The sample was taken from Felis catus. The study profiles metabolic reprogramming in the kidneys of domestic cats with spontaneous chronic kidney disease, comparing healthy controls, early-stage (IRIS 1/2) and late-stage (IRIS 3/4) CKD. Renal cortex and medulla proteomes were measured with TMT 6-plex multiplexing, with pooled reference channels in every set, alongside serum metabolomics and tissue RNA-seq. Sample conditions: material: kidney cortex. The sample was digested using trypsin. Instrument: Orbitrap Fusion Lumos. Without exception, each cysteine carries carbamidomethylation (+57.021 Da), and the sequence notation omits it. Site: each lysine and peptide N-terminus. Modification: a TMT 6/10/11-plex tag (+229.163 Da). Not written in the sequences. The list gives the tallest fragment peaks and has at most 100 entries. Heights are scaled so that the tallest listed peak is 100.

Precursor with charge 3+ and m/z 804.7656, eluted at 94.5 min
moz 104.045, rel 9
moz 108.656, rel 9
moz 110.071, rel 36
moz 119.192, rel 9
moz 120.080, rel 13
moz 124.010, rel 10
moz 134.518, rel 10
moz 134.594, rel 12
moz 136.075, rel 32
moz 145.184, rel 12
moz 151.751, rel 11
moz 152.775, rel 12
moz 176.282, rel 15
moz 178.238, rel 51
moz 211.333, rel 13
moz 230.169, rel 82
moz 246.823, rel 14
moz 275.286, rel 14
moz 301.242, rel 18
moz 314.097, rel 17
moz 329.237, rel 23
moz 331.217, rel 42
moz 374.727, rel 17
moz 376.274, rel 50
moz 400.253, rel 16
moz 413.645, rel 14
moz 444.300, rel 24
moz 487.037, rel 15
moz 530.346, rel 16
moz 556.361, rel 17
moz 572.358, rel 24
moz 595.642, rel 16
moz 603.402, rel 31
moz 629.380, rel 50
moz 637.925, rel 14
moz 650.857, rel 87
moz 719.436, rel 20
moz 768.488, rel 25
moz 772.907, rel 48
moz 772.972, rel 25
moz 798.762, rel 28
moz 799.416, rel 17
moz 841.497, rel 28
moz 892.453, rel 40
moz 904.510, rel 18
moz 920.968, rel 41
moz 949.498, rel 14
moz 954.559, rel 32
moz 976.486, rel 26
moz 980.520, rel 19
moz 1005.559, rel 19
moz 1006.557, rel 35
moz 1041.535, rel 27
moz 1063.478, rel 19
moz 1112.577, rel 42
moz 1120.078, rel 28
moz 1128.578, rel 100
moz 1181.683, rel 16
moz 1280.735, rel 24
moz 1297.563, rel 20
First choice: TIQGPPSSDYIFERESK
Probability: 90%
Chemical formula: C102[13C]8H172N24[15N]2O34
Theoretical neutral mass: 2411.2738 Da
Explained intensity: 43%
From protein: Ornithine aminotransferase (OAT, A0ABI7WPD1)
Location: 33-49
Stretches of unproven order: P5-D9, Y10-E13, R14-S16
Assignments: [(650.857, "y8^2+"), (230.169, "tag ion"), (376.274, "y1"), (629.380, "b4"), (1112.577, "b9"), (331.217, "b1"), (920.968, "y14^2+"), (892.453, "y13^2+"), (1006.557, "y6-H2O"), (136.075, "imm Y"), (798.762, "p-H2O^3+"), (1041.535, "y16^2+"), (976.486, "y15-NH3^2+"), (572.358, "b3"), (444.300, "b2"), (980.520, "b8-NH3"), (374.727, "y4^2+"), (120.080, "imm F")]